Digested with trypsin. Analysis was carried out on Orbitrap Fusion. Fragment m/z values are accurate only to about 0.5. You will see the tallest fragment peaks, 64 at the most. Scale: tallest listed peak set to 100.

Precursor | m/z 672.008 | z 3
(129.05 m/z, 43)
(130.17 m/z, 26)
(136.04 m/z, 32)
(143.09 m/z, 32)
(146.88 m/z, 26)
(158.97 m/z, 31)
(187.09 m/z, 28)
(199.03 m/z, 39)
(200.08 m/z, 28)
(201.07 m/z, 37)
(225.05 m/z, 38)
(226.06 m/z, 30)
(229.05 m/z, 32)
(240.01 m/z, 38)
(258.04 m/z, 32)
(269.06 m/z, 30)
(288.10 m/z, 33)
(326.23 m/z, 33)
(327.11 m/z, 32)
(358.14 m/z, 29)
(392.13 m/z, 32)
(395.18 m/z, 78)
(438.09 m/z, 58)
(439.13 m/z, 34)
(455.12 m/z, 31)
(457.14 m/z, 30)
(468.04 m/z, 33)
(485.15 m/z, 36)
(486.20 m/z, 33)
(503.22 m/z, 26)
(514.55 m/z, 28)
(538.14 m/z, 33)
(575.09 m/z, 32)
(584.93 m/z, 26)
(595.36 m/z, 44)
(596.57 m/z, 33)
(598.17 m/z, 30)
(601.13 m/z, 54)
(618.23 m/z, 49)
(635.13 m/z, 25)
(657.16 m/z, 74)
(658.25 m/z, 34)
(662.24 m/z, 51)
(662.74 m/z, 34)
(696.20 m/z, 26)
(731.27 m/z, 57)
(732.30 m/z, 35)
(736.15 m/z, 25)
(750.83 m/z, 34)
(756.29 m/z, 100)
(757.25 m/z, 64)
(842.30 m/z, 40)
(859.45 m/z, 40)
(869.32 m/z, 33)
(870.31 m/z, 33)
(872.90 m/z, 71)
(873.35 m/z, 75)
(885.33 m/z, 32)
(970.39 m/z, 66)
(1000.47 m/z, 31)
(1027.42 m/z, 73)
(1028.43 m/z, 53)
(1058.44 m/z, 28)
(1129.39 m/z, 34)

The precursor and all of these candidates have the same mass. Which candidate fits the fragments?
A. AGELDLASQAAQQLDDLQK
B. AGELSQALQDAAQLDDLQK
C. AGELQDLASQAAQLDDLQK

Answer: A
Matching b and y ions: 13 for A, 8 for B and 9 for C.

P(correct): 0.99
What each peak is:
129.05  b2 or y1-H2O
146.88  y1
240.01  b3-H2O
258.04  b3
503.22  y4
514.55  b11^2+
618.23  y5
731.27  y6
732.30  y6 iso1
756.29  b15^2+
859.45  y7
870.31  b17^2+
885.33  b9
1027.42  b11
1028.43  b11 iso1
1058.44  y9
1129.39  y10